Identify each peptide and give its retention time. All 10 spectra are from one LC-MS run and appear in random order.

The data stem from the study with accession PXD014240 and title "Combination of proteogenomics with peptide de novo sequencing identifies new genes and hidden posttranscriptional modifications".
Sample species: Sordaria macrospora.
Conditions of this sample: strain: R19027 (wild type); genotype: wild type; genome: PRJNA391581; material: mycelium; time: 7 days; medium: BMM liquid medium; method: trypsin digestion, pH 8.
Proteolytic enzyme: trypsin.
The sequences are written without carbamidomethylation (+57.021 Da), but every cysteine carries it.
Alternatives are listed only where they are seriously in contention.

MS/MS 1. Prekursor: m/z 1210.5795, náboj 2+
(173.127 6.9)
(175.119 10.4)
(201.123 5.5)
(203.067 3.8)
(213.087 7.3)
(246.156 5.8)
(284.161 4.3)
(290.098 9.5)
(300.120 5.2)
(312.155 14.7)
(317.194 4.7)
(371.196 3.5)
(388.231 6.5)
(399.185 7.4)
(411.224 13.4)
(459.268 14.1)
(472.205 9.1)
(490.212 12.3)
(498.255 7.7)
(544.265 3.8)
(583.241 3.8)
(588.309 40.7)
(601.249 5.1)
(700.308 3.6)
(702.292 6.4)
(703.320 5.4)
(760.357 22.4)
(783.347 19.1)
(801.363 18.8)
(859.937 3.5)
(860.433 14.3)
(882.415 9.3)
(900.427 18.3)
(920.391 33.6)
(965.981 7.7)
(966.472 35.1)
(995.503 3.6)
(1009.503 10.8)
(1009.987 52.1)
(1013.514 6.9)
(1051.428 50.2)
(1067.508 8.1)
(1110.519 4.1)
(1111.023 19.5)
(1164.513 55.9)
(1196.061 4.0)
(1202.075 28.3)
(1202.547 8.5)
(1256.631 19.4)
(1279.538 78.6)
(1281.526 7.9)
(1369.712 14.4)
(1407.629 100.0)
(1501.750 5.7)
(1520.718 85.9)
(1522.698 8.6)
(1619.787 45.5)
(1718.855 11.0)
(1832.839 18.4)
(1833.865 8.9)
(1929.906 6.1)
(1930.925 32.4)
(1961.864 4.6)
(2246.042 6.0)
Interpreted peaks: 175.12: y1 +R, 246.16: y2 +A, 317.19: y3 +A, 388.23: y4 +A, 459.27: y5 +A, 588.31: y6 +E, 760.36: y8 +GD, 920.39: y9 +C, 1051.43: y10 +M, 1164.51: y11 +I, 1279.54: y12 +D, 1407.63: y13 +K, 1520.72: y14 +I, 1619.79: y15 +V, 1718.86: y16 +V, 859.94: y16^2+, 1833.87: y17 +D, 1930.93: y18 +P, 965.98: y18^2+, 1110.52: y21^2+ +SDS, 201.12: b2 +SL, 490.21: b5 +SDS, 702.29: b7 +PD, 801.36: b8 +V, 900.43: b9 +V, 1013.51: b10 +I, 1256.63: b12 +KD, 1369.71: b13 +I, 1832.84: b17, 1961.86: b18 +E, 2246.04: b22, 472.21: b5-H2O, 783.35: b8-H2O, 882.42: b9-H2O, 995.50: b10-H2O, 173.13: a2, 1202.08: precursor-NH3^2+, 203.07: internal SD, 213.09: internal PD, 290.10: internal SDS, 300.12: internal DSP, 312.16: internal PDV, 399.19: internal SPDV, 411.22: internal PDVV
Top candidate: SLSDSPDVVIKDIMCGDEAAAAR - very high, 99%
Eluted at 76.3 min

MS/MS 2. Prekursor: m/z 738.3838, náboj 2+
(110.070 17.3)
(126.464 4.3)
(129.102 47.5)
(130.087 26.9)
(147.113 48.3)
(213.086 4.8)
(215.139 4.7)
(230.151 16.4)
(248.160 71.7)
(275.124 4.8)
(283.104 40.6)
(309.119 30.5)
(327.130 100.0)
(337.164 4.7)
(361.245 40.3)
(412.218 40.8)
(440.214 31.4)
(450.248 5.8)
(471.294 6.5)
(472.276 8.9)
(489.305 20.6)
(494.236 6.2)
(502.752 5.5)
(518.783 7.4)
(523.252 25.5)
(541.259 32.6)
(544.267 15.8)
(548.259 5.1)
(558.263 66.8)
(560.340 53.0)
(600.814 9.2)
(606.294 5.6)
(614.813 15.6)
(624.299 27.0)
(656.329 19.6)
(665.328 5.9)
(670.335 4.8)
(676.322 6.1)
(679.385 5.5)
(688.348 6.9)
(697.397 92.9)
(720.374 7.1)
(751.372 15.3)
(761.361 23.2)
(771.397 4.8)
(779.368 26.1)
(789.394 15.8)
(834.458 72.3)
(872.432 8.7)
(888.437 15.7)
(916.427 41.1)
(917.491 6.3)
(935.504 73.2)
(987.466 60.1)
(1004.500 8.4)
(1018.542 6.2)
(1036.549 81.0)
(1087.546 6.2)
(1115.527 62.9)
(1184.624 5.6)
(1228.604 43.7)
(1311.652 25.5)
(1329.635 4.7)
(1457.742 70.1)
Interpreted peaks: 147.11: y1 +K, 248.16: y2 +T, 361.25: y3 +L, 489.31: y4 +Q, 560.34: y5 +A, 697.40: y6 +H, 834.46: y7 +H, 935.50: y8 +T, 1036.55: y9 +T, 518.78: y9^2+, 213.09: b2 +(pyro)-QT, 327.13: b3 +N, 440.21: b4 +L, 541.26: b5 +T, 779.37: b7 +TH, 916.43: b8 +H, 987.47: b9 +A, 494.24: b9^2+, 1115.53: b10 +Q, 558.26: b10^2+, 1228.60: b11 +L, 614.81: b11^2+, 665.33: b12^2+ +T, 129.10: y1-H2O, 130.09: y1-NH3, 230.15: y2-H2O, 471.29: y4-H2O, 472.28: y4-NH3, 679.39: y6-H2O, 917.49: y8-H2O, 1018.54: y9-H2O, 309.12: b3-H2O, 523.25: b5-H2O, 624.30: b6-H2O, 761.36: b7-H2O, 606.29: b11-NH3^2+, 1311.65: b12-H2O, 656.33: b12-H2O^2+, 412.22: a4, 751.37: a7, 888.44: a8, 215.14: internal LT, 275.12: internal HH, 337.16: internal HAQ, 450.25: internal HAQL, 110.07: H immonium
Top candidate: (pyro)-QTNLTTHHAQLTK - very high, 99%
Eluted at 14.5 min

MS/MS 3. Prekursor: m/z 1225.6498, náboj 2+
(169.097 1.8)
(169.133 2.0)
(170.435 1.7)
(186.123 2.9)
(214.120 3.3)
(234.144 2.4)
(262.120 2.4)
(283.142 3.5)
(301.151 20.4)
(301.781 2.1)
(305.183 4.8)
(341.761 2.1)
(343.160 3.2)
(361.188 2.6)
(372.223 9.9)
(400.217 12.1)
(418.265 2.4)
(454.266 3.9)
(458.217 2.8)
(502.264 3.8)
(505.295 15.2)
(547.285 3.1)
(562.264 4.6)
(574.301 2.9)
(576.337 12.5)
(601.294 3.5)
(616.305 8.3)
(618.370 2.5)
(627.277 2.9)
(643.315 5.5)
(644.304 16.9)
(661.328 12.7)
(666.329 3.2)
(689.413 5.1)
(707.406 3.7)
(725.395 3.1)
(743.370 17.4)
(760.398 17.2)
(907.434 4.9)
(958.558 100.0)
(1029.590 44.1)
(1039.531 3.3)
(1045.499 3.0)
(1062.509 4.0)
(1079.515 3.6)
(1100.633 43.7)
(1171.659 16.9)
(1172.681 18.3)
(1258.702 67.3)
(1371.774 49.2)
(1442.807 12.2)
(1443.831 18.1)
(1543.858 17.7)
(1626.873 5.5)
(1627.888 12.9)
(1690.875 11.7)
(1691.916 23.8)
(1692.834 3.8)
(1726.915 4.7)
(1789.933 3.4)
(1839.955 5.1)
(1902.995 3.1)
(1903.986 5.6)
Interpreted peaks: 234.14: y2 +SK, 305.18: y3 +A, 418.27: y4 +L, 505.30: y5 +S, 576.34: y6 +A, 689.41: y7 +L, 958.56: y10 +PAT, 1029.59: y11 +A, 1100.63: y12 +A, 1171.66: y13 +A, 1258.70: y14 +S, 1371.77: y15 +L, 1442.81: y16 +A, 1543.86: y17 +T, 1690.88: y18 +M(ox), 1903.99: y20 +NV, 301.15: b3 +VSN, 400.22: b4 +V, 547.29: b5 +F, 661.33: b6 +N, 760.40: b7 +V, 907.43: b8 +M(ox), 1079.52: b10 +TA, 169.10: b2-H2O, 283.14: b3-H2O, 643.32: b6-H2O, 644.30: b6-NH3, 743.37: b7-NH3, 1062.51: b10-NH3, 372.22: a4, 186.12: internal NV-CO, 214.12: internal NV, 262.12: internal FN, 361.19: internal NVF, 454.27: internal PATLA
Top candidate: VSNVFNVM(ox)TALSAAAPATLASLASK - very high, 99%
Eluted at 94.2 min

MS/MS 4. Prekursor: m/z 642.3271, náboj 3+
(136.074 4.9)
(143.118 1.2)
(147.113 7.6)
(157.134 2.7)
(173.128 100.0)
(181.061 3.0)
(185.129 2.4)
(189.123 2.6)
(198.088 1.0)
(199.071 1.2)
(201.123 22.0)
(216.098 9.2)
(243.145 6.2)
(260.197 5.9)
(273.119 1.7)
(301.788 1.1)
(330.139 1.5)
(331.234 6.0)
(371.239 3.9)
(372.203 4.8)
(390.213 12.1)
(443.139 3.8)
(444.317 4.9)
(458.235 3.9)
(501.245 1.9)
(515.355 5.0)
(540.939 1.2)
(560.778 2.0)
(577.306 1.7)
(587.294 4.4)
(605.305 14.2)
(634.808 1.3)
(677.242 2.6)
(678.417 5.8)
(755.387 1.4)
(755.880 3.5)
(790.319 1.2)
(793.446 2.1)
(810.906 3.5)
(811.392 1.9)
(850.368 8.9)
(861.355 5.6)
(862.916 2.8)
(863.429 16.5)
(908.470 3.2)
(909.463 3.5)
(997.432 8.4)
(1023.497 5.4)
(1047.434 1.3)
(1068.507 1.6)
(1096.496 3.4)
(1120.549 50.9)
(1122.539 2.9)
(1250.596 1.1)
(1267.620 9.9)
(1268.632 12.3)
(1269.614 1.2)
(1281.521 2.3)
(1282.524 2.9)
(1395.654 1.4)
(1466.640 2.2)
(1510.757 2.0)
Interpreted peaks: 147.11: y1 +K, 260.20: y2 +L, 331.23: y3 +A, 444.32: y4 +L, 515.36: y5 +A, 678.42: y6 +Y, 793.45: y7 +D, 908.47: y8 +D, 1023.50: y9 +D, 1120.55: y10 +P, 560.78: y10^2+, 1267.62: y11 +F, 755.39: y14^2+ +GGK, 201.12: b2 +TV, 1250.60: y11-NH3, 173.13: a2, 157.13: internal AL-CO, 185.13: internal AL, 198.09: internal SQ-H2O, 216.10: internal SQ, 243.15: internal GGK, 273.12: internal SQG, 330.14: internal SQGG, 390.21: internal GGKF, 443.14: internal PDDD, 677.24: internal PDDDYA, 136.07: Y immonium, 1268.63: y11 M+1
Top candidate: TVSQGGKFPDDDYALALK - very high, 99%
Eluted at 48.1 min

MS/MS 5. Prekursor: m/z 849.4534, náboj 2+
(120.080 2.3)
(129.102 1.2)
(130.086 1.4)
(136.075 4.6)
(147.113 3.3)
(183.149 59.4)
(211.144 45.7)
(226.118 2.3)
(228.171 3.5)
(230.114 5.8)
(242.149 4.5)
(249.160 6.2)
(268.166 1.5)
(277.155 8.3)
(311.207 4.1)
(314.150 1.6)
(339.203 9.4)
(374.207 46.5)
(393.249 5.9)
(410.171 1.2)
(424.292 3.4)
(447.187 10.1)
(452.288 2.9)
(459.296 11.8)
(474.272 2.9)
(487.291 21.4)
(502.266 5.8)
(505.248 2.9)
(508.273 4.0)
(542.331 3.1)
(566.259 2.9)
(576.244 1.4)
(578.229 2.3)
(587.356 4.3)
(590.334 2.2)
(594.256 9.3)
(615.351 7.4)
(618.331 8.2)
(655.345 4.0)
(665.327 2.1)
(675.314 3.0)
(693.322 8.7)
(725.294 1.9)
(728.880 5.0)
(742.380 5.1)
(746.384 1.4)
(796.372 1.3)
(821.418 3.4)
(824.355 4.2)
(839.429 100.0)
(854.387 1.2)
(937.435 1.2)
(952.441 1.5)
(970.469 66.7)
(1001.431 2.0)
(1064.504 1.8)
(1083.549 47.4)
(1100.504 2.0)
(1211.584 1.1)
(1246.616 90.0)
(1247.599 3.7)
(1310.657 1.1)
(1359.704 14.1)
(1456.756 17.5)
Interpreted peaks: 147.11: y1 +K, 393.25: y3 +FV, 508.27: y4 +D, 655.35: y5 +F, 742.38: y6 +S, 839.43: y7 +P, 970.47: y8 +M, 1083.55: y9 +I, 1246.62: y10 +Y, 1359.70: y11 +I, 1456.76: y12 +P, 728.88: y12^2+, 242.15: b3 +AGI, 339.20: b4 +P, 452.29: b5 +I, 615.35: b6 +Y, 129.10: y1-H2O, 130.09: y1-NH3, 228.17: y2-H2O, 821.42: y7-H2O, 311.21: a4, 424.29: a5, 587.36: a6, 183.15: internal IP-CO, 211.14: internal IP, 249.16: internal IY-CO, 268.17: internal GIP, 277.16: internal IY, 374.21: internal PIY, 410.17: internal FDF, 447.19: internal PSFD, 487.29: internal IPIY, 505.25: internal YIMP, 594.26: internal PSFDF, 618.33: internal PIYIM, 693.32: internal PSFDFV, 120.08: F immonium, 136.08: Y immonium
Top candidate: AGIPIYIMPSFDFVK - very high, 99%
Eluted at 99.5 min

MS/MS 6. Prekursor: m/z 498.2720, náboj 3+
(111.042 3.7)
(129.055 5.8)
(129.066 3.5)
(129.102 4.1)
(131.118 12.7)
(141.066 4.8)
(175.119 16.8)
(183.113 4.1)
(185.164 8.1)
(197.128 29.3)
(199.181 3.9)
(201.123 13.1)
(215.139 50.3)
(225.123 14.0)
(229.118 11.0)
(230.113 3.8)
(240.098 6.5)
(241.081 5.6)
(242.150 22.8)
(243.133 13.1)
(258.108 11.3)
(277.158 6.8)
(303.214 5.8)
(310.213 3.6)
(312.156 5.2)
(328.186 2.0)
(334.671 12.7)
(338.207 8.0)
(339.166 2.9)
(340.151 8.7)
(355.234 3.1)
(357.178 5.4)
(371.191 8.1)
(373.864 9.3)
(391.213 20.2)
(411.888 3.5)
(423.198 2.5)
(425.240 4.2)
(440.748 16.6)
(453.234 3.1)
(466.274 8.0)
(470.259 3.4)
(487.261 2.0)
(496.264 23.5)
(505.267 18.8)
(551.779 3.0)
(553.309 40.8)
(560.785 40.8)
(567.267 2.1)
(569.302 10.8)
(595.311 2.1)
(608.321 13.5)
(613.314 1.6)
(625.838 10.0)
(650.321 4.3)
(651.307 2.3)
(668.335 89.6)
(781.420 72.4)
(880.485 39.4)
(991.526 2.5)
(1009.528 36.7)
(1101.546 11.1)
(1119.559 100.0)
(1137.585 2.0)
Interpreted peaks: 175.12: y1 +R, 303.21: y2 +K, 466.27: y3 +Y, 553.31: y4 +S, 277.16: y4^2+, 668.34: y5 +D, 334.67: y5^2+, 781.42: y6 +I, 391.21: y6^2+, 880.49: y7 +V, 440.75: y7^2+, 1009.53: y8 +E, 505.27: y8^2+, 1137.59: y9 +Q, 569.30: y9^2+, 625.84: y10^2+ +L, 243.13: b2 +EL, 613.31: b5 +LQE, 650.32: y5-H2O, 651.31: y5-NH3, 991.53: y8-H2O, 496.26: y8-H2O^2+, 560.79: y9-NH3^2+, 225.12: b2-H2O, 338.21: b3-H2O, 595.31: b5-H2O, 215.14: a2, 201.12: internal EV-CO, 229.12: internal EV, 230.11: internal QE-CO, 240.10: internal QE-H2O, 242.15: internal LQ, 258.11: internal QE, 328.19: internal VID, 339.17: internal QEV-H2O, 355.23: internal LLQ, 357.18: internal QEV, 371.19: internal LQE, 470.26: internal LQEV
Top candidate: ELLQEVIDSYKR - very high, 99%
Eluted at 57.5 min

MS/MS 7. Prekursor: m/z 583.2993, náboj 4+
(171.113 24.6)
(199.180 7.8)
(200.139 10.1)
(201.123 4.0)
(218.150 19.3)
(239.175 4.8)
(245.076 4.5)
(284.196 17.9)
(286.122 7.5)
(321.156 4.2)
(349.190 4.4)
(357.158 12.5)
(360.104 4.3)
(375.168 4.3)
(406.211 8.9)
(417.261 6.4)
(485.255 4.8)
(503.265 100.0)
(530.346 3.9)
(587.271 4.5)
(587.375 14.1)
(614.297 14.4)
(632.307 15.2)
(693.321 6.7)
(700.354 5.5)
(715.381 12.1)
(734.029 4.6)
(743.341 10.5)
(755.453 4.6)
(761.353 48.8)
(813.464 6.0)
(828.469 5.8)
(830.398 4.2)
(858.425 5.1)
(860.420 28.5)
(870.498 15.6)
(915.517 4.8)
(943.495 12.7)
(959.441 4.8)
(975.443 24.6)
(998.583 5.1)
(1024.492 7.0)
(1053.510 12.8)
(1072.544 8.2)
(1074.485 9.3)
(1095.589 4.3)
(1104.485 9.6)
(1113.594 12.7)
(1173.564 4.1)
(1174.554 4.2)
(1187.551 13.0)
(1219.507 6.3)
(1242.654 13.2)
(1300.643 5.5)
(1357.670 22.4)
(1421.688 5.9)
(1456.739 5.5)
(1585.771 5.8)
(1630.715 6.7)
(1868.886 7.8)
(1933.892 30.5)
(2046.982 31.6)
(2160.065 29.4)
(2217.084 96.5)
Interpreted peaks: 218.15: y2 +AK, 349.19: y3 +M, 406.21: y4 +G, 503.27: y5 +P, 632.31: y6 +E, 761.35: y7 +E, 860.42: y8 +V, 975.44: y9 +D, 1104.49: y10 +E, 1219.51: y11 +D, 1630.72: y15, 1933.89: y17 +FR, 2046.98: y18 +L, 2160.07: y19 +L, 2217.08: y20 +G, 171.11: b2 +LG, 284.20: b3 +L, 200.14: y2-H2O, 201.12: y2-NH3, 614.30: y6-H2O, 743.34: y7-H2O, 245.08: internal DE, 286.12: internal PGM, 357.16: internal PGMA, 360.10: internal DED, 417.26: internal LFR, 530.35: internal LLFR
Top candidate: LGLLFRPADKDEDVEEPGMAK - very high, 99%
Eluted at 49.4 min

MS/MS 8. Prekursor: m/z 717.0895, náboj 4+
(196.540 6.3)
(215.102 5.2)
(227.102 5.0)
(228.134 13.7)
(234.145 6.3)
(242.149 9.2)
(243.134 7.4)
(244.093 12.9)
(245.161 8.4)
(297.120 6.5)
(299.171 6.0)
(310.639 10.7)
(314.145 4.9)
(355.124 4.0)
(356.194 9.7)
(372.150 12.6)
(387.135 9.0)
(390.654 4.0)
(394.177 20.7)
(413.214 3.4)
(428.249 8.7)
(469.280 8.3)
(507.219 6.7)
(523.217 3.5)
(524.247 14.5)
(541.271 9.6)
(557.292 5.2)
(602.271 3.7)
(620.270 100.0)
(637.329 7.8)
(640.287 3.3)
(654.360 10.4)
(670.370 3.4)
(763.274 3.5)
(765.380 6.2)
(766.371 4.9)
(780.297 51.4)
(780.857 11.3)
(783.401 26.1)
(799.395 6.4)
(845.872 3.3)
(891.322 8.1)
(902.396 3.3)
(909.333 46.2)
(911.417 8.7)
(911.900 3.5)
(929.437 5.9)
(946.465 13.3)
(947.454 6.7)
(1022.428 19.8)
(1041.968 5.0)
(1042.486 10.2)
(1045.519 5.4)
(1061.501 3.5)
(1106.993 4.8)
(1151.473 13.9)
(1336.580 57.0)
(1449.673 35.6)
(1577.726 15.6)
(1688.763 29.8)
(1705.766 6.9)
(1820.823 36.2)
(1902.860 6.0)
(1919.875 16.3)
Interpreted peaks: 234.15: y2 +SK, 394.18: y3 +C, 523.22: y4 +E, 620.27: y5 +P, 310.64: y5^2+, 780.30: y6 +C, 390.65: y6^2+, 909.33: y7 +E, 1022.43: y8 +I, 1151.47: y9 +E, 640.29: y10^2+ +K, 1336.58: y11 +G, 1449.67: y12 +I, 1577.73: y13 +Q, 1705.77: y14 +Q, 1820.82: y15 +D, 1919.88: y16 +V, 1041.97: y17^2+ +Y, 228.13: b3 +GGL, 356.19: b4 +Q, 413.21: b5 +G, 541.27: b6 +Q, 654.36: b7 +I, 783.40: b8 +E, 946.47: b9 +Y, 1045.52: b10 +V, 763.27: y6-NH3, 891.32: y7-H2O, 780.86: y13-NH3^2+, 1688.76: y14-NH3, 902.40: y15-NH3^2+, 1902.86: y16-NH3, 524.25: b6-NH3, 637.33: b7-NH3, 765.38: b8-H2O, 766.37: b8-NH3, 929.44: b9-NH3, 215.10: internal VD, 227.10: internal PE, 242.15: internal LQ, 243.13: internal IE, 244.09: internal DQ, 299.17: internal GLQ, 314.15: internal QGQ, 372.15: internal DQQ, 387.14: internal ECP, 428.25: internal IGKE
Top candidate: GGLQGQIEYVDQQIGKEIECPECSK - very high, 99%
Eluted at 67.0 min

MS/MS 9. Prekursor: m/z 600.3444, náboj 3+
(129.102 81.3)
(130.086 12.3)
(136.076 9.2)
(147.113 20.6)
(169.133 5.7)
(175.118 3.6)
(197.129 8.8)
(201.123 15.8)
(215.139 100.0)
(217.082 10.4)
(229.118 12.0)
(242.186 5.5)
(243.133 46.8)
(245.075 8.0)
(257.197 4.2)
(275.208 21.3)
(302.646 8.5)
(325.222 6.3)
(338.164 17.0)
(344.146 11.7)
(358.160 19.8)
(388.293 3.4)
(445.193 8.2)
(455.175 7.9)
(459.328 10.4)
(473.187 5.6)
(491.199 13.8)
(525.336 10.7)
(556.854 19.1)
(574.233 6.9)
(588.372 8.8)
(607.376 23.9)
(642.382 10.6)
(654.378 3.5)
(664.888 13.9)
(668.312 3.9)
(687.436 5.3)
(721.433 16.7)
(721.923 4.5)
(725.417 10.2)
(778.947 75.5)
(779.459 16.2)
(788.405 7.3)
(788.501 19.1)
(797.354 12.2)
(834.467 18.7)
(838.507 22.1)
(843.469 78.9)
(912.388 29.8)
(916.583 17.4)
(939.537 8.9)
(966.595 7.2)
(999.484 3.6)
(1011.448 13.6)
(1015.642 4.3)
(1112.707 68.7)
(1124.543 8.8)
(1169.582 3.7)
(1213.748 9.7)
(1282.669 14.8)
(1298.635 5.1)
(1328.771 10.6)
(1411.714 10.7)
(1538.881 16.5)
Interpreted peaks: 147.11: y1 +K, 275.21: y2 +K, 388.29: y3 +L, 459.33: y4 +A, 588.37: y5 +E, 687.44: y6 +V, 916.58: y8 +KT, 1015.64: y9 +V, 1112.71: y10 +P, 556.85: y10^2+, 1213.75: y11 +T, 607.38: y11^2+, 1328.77: y12 +D, 664.89: y12^2+, 721.43: y13^2+ +L, 778.95: y14^2+ +D, 843.47: y15^2+ +E, 243.13: b2 +IE, 358.16: b3 +D, 1411.71: b13, 129.10: y1-H2O, 130.09: y1-NH3, 257.20: y2-H2O, 1538.88: y14-H2O, 834.47: y15-H2O^2+, 215.14: a2, 169.13: internal PV-CO, 197.13: internal PV, 201.12: internal TV, 217.08: internal DT, 229.12: internal DL, 242.19: internal LK, 245.08: internal ED, 325.22: internal PVK, 344.15: internal DLD, 445.19: internal DLDT, 473.19: internal EDLD, 525.34: internal PVKTV, 654.38: internal PVKTVE
Top candidate: IEDLDTPVKTVEALKK - very high, 99%
Probable co-eluting peptide: HDTHLALVDECLGYR [z=3] - 175.12: y1, 491.20: b4, 668.31: y5, 788.41: b7, 797.35: y6, 912.39: y7, 1011.45: y8, 1124.54: y9
Eluted at 43.6 min

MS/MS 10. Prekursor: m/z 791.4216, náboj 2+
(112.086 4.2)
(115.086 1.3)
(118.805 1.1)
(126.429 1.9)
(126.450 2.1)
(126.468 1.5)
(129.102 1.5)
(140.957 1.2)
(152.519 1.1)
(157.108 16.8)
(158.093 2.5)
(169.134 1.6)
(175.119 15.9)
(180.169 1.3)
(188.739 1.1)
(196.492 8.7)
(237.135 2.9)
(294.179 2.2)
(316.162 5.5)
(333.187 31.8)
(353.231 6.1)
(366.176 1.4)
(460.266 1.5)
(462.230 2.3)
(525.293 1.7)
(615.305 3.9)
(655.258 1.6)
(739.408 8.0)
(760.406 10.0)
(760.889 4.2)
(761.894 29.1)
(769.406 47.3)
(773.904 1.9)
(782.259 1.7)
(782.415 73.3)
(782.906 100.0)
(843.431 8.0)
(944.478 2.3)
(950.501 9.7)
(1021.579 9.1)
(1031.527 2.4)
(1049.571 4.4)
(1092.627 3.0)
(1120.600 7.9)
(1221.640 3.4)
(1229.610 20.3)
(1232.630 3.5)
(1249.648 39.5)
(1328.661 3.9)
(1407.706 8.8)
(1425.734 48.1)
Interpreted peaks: 175.12: y1 +R, 333.19: y3 +GT, 462.23: y4 +E, 843.43: y8, 944.48: y9 +T, 1229.61: y12 +PTS, 615.31: y12^2+, 1425.73: y14 +PV, 353.23: b3 +RPV, 739.41: b7, 950.50: b9 +PN, 1049.57: b10 +V, 525.29: b10^2+, 1120.60: b11 +A, 1249.65: b12 +E, 1407.71: b14 +GT, 157.11: y1-H2O, 158.09: y1-NH3, 316.16: y3-NH3, 237.14: b2-NH3, 1232.63: b12-NH3, 1021.58: a10, 782.42: precursor-H2O^2+, 782.91: precursor-NH3^2+, 294.18: internal PVP, 112.09: R-NH3 immonium
Top candidate: RPVPTSTPNVAEGTR - very high, 99%
Eluted at 16.4 min